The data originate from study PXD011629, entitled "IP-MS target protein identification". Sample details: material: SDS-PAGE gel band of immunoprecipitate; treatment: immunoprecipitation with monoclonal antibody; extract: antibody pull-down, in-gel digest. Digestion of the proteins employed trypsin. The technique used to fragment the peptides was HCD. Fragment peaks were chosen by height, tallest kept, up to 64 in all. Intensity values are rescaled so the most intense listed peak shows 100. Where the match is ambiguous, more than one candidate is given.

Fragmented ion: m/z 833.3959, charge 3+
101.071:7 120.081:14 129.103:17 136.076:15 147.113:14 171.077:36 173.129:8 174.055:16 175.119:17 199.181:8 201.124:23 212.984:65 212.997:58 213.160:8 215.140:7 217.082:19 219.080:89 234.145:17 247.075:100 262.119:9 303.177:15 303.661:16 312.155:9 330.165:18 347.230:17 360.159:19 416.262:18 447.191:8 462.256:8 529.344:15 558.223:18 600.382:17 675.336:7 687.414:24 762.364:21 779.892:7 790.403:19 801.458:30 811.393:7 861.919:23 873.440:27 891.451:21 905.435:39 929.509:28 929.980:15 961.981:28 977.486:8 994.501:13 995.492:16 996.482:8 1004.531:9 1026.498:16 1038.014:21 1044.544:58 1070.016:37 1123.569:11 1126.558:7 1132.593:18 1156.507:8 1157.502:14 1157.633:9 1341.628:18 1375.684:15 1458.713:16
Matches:
  DMLSELSTVM[Oxidation]NEQITGRDDLSK [99%]
PTMs: oxidation on M10 | Molecular formula: C101H172N28O41S2 | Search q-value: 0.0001 | Source protein: Dedicator of cytokinesis protein 10 (DOCK10, Q96BY6) | Location: 2136-2157 | Order taken from the database: D1-M2, V9-M10, N11-E12, G16-D18
Interpreted peaks: 247.075 is b2, 219.080 is a2, 905.435 is y16++, 1070.016 is y19++, 961.981 is y17++, 873.440 is y8-H2O, 861.919 is y15++, 201.124 is internal-LS, 891.451 is y8, 1038.014 is y19-CH4SO++, 360.159 is b3, 217.082 is internal-SE, 790.403 is y7, 1132.593 is y10, 558.223 is b5-H2O, 330.165 is internal-LSE, 129.103 is y1-H2O, 234.145 is y2, 347.230 is y3, 1458.713 is y13-CH4SO, 1026.498 is y18++, 929.980 is y17-CH4SO++, 1375.684 is y12, 147.113 is y1, 994.501 is y18-CH4SO++, 1004.531 is y9, 312.155 is internal-LSE-H2O, 447.191 is b4, 462.256 is y4, 173.129 is internal-LS-CO, 101.071 is imm Q, 215.140 is internal-IT, 1126.558 is y20++, 811.393 is y14++